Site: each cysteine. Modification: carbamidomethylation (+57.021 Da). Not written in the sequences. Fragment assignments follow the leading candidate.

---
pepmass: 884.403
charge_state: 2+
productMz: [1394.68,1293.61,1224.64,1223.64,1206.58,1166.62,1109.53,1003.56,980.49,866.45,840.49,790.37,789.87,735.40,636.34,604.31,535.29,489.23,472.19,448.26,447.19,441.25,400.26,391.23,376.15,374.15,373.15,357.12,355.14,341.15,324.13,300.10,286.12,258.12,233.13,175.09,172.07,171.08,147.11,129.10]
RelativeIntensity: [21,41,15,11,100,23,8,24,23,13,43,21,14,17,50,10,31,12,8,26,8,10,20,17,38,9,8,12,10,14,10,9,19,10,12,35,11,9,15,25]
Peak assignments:
  129.10 y1-H2O
  147.11 y1
  172.07 b2
  341.15 int. PEN
  357.12 b3-NH3
  374.15 b3
  391.23 y3
  448.26 y4
  472.19 int. PENM
  535.29 y5
  636.34 y6
  735.40 y7
  789.87 y14-H2O++
  790.37 y14-H2O++ iso1
  866.45 y8
  980.49 y9
  1109.53 y10
  1206.58 y11
  1293.61 y12
Interpretation: GNW[Oxidation]TSPENMVTSGPFK
Posterior probability: 0.99
Modifications: oxidation on W3 | Elemental formula: C77H114N20O26S | Calculated monoisotopic mass: 1766.7934 Da | Cleavages seen: 13 of 15

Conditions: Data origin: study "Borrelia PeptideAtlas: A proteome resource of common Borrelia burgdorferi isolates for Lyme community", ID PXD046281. Sample species: Borreliella burgdorferi. Recorded for this sample: run type: fraction series; strain: B31-5A4; extract: total proteome, high pH reversed-phase fractionation; fraction: fraction 6.